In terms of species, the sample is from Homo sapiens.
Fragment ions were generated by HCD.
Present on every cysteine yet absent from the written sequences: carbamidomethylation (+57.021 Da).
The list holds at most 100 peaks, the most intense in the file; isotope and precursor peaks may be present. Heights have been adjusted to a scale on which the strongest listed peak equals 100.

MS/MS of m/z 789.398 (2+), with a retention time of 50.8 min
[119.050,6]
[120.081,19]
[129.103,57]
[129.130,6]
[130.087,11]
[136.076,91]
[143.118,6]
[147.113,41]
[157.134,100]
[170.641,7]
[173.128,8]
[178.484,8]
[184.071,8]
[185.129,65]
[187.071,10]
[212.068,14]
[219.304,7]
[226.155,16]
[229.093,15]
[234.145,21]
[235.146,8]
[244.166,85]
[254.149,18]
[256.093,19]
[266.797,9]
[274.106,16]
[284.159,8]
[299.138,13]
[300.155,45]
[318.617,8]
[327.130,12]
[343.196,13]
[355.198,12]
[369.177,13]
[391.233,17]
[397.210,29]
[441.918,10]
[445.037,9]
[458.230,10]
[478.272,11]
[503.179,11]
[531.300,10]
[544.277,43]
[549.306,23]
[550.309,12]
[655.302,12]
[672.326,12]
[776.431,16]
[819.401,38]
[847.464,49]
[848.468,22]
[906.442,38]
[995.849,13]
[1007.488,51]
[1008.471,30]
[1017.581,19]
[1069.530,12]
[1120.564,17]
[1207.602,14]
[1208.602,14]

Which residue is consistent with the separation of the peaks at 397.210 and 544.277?
Subtraction gives 147.067, which matches the residue mass of phenylalanine (F) (147.068).

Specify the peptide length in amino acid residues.
It has 14 residues.

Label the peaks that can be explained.
147.113,y1
234.145,y2
397.210,y3
544.277,y4
672.326,y5
819.401,y6
1007.488,y8
1120.564,y9
1207.602,y10
185.129,b2
300.155,b3
458.230,b5
906.442,b9
129.103,y1-H2O
130.087,y1-NH3
655.302,y5-NH3
157.134,a2
187.071,int DA
256.093,int DAS-H2O
274.106,int DAS
120.081,F immonium
136.076,Y immonium
235.146,y2 isotope
1208.602,y10 isotope

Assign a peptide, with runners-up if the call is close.
AIDASLTSFQFYSK
Certainty: very high, 99%
Not ruled out: n/a